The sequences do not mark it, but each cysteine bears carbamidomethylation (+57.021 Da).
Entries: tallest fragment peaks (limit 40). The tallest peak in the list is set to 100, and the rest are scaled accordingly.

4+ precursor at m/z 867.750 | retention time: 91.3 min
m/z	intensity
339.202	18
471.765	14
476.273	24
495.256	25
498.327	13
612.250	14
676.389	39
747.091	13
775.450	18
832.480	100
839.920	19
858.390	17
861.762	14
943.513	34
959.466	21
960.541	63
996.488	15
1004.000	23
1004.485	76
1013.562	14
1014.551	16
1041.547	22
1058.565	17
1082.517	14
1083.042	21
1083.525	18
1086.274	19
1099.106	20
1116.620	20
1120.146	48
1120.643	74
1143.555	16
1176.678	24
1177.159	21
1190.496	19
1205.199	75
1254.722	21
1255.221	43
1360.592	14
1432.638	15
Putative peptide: LVTAIIKPFKLDDVREALSEIGVQGVTVTEVK (good, 90%)
Monoisotopic mass: 3466.9651 Da | Explained intensity: 56% | Bond coverage: 9 of 31 | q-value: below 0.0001 | Precursor neutral mass: 3466.971 Da | Order not fixed by the main ion series: L1-I5, I6-E20, T27-V28, T29-K32
Ion assignments: 476.273 (y4); 676.389 (y6); 775.450 (y7); 832.480 (y8); 960.541 (y9); 1116.620 (y11); 498.327 (b5); 1120.146 (b20++); 747.091 (b20+++); 1176.678 (b21++); 1205.199 (b22++); 1254.722 (b23++); 943.513 (y9-NH3); 471.765 (y9-H2O++); 1120.643 (b20++ isotope); 1255.221 (b23++ isotope)

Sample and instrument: Protease: trypsin. Setup: Q Exactive HF-X, HCD.